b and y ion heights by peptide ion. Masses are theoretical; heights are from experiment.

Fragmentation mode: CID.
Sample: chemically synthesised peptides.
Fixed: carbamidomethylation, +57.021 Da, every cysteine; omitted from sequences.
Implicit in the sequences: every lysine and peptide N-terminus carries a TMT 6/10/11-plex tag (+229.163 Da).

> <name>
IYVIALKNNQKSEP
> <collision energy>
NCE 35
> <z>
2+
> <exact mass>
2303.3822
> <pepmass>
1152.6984
m/z        rel. int.  ion
--------------------------------
343.2543   4.00       b1
506.3176   6.00       b2
605.3860   9.00       b3
687.4497   1.00       b8++
689.4031   6.00       y4
701.9064   2.00       y8++
718.4701   9.00       b4
789.5072   15.00      b5
793.9670   2.00       y10++
808.5004   3.00       b10++
817.4617   2.00       y5
850.5090   5.00       y11++
900.0432   5.00       y12++
902.5912   7.00       b6
931.5046   2.00       y6
981.5748   6.00       y13++
987.1294   18.99      b11++
1030.6454  18.01      b12++
1045.5476  12.00      y7
1095.1667  100.00     b13++
1259.8491  11.00      b7
1373.8921  4.00       b8
1402.8054  7.00       y8
1487.9351  2.00       b9
1515.8895  5.00       y9
1586.9266  11.00      y10
1615.9935  2.00       b10
1700.0107  3.00       y11
1962.1425  2.00       y13

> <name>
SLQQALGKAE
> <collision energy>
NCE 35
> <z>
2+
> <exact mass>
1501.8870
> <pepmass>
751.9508
m/z        rel. int.  ion
--------------------------------
317.2022   15.00      b1
430.2863   18.01      b2
558.3448   28.00      b3
576.3555   10.00      y3
633.3769   50.98      y4
642.9056   100.00     b8++
678.4242   79.98      b9++
686.4034   39.99      b4
746.4610   16.00      y5
757.4406   21.00      b5
817.4981   32.01      y6
870.5247   34.01      b6
927.5461   16.00      b7
945.5566   22.00      y7
1073.6152  18.01      y8
1186.6993  12.00      y9

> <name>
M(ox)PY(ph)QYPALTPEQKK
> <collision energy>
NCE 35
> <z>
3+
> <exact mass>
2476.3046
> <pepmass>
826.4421
m/z        rel. int.  ion
--------------------------------
376.2757   7.00       y1
377.2056   25.00      b1
431.2997   9.00       y3++
544.3474   45.00      y5++
594.8713   18.99      y6++
651.4133   10.00      y7++
686.9318   2.00       y8++
717.2880   2.00       b3
733.5336   4.00       y2
735.4583   25.00      y9++
816.9899   14.00      y10++
845.3466   6.00       b4
861.5922   4.00       y3
881.0192   2.00       y11++
990.6348   4.00       y4
1002.5340  38.99      y12++
1008.4099  14.00      b5
1051.0604  100.00     y13++
1087.6876  35.01      y5
1105.4626  2.00       b6
1176.4998  4.00       b7
1188.7352  10.00      y6
1289.5839  4.00       b8
1301.8193  2.00       y7
1372.8564  5.00       y8
1469.9092  6.00       y9

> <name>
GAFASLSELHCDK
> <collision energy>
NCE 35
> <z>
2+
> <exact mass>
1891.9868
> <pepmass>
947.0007
m/z        rel. int.  ion
--------------------------------
287.1917   2.00       b1
358.2288   3.00       b2
376.2757   71.00      y1
491.3027   16.00      y2
659.3372   4.00       y9++
759.3665   1.00       b12++
768.3899   6.00       y11++
776.4504   30.00      b6
788.3922   2.00       y4
901.4763   8.00       y5
1105.6091  4.00       b9
1117.5509  21.00      y7
1402.6986  21.00      b11
1517.7256  100.00     b12
1535.7726  7.00       y11
1606.8097  2.00       y12

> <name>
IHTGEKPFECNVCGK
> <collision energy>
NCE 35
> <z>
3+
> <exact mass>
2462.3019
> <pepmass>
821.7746
m/z        rel. int.  ion
--------------------------------
343.2543   23.00      b1
376.2757   13.00      y1
433.2972   15.00      y2
480.3132   14.00      b2
483.7386   1.00       y6++
562.8450   46.00      b6++
581.3608   9.00       b3
593.3278   43.99      y3
611.3714   4.00       b7++
638.3823   7.00       b4
670.3204   6.00       y9++
684.9056   21.00      b8++
692.3962   17.00      y4
749.4269   52.00      b9++
767.4249   26.00      b5
806.4392   39.99      y5
829.4423   2.00       b10++
848.9494   42.99      y10++
886.4637   40.99      b11++
913.4707   6.00       y11++
935.9979   35.01      b12++
941.9814   22.00      y12++
966.4698   27.00      y6
992.5052   15.00      y13++
1016.0132  3.00       b13++
1044.5239  11.00      b14++
1061.0347  100.00     y14++
1095.5125  12.00      y7
1124.6829  11.00      b6
1242.5808  3.00       y8
1339.6337  30.00      y9
1497.8466  1.00       b9
1696.8915  1.00       y10

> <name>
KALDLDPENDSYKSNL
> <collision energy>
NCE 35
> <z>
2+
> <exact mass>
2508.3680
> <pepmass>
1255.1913
m/z        rel. int.  ion
--------------------------------
587.4281   5.00       b1
658.4652   3.00       b2
690.4348   3.00       y4
771.5493   3.00       b3
853.4981   1.00       y5
886.5762   32.01      b4
940.5301   18.99      y6
999.6603   4.00       b5
1055.5570  2.00       y7
1089.1064  7.00       b13++
1114.6873  100.00     b6
1132.6226  3.00       b14++
1169.6000  5.00       y8
1189.6439  10.00      b15++
1340.7826  3.00       b8
1395.6953  77.00      y10
1454.8256  1.00       b9
1510.7223  3.00       y11
1569.8524  12.00      b10
1623.8064  11.00      y12
1738.8333  2.00       y13
1922.9545  1.00       y15

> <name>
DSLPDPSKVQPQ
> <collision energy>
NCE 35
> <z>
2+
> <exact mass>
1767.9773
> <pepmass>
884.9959
m/z        rel. int.  ion
--------------------------------
345.1971   12.00      b1
432.2292   9.00       b2
545.3132   18.99      b3
642.3660   2.00       b4
649.8715   8.00       b8++
699.4056   11.00      b9++
757.3929   100.00     b5
763.4349   89.01      b10++
811.9614   3.00       b11++
828.5141   2.00       y5
854.4457   1.00       b6
1012.5989  85.01      y7
1127.6259  1.00       y8
1224.6786  18.99      y9
1298.7356  2.00       b8
1337.7626  2.00       y10
1397.8041  4.00       b9
1424.7947  9.00       y11
1525.8627  5.00       b10

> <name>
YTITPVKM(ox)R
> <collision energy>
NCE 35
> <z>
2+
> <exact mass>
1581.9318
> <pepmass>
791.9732
m/z        rel. int.  ion
--------------------------------
322.1544   2.11       y2
393.2336   71.58      b1
438.2704   2.11       y5++
488.7942   3.16       y6++
494.2812   56.84      b2
545.3362   9.47       y7++
595.8600   9.47       y8++
607.3653   71.58      b3
631.3997   8.42       b7++
679.4122   8.42       y3
704.9174   20.00      b8++
708.4130   100.00     b4
805.4657   1.05       b5
875.5334   76.86      y5
904.5341   7.37       b6
976.5811   72.61      y6
1089.6652  27.37      y7
1190.7129  65.28      y8
1261.7920  7.37       b7
1408.8274  16.85      b8

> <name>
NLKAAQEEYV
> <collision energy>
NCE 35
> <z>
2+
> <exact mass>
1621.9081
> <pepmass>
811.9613
m/z        rel. int.  ion
--------------------------------
344.2131   3.00       b1
457.2972   2.00       b2
478.8183   5.00       b5++
542.8476   14.00      b6++
607.3689   37.01      b7++
671.8902   100.00     b8++
753.4219   79.98      b9++
885.5922   3.00       b4
956.6293   5.00       b5
1084.6879  2.00       b6
1166.6255  4.00       y8
1213.7305  2.00       b7
1279.7096  2.00       y9
1342.7731  2.00       b8

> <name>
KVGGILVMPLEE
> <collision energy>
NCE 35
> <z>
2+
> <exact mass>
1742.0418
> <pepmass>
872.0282
m/z        rel. int.  ion
--------------------------------
277.1030   1.00       y2
390.1871   1.00       y3
487.2399   39.99      y4
513.8574   50.98      b6++
563.3916   95.02      b7++
587.4281   5.00       b1
618.2803   23.00      y5
628.9119   100.00     b8++
677.4382   7.00       b9++
686.4965   4.00       b2
733.9803   29.00      b10++
743.5180   2.00       b3
798.5016   68.02      b11++
800.5394   4.00       b4
830.4328   2.00       y7
913.6235   14.00      b5
1026.7075  21.00      b6
1125.7760  58.01      b7
1256.8165  97.02      b8
1466.9532  1.00       b10

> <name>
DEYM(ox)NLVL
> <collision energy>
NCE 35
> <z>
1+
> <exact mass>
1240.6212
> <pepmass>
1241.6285
m/z        rel. int.  ion
--------------------------------
345.1971   1.05       b1
474.2397   10.53      b2
637.3031   15.78      b3
784.3385   7.37       b4
898.3814   24.21      b5
1011.4655  71.58      b6
1110.5339  100.00     b7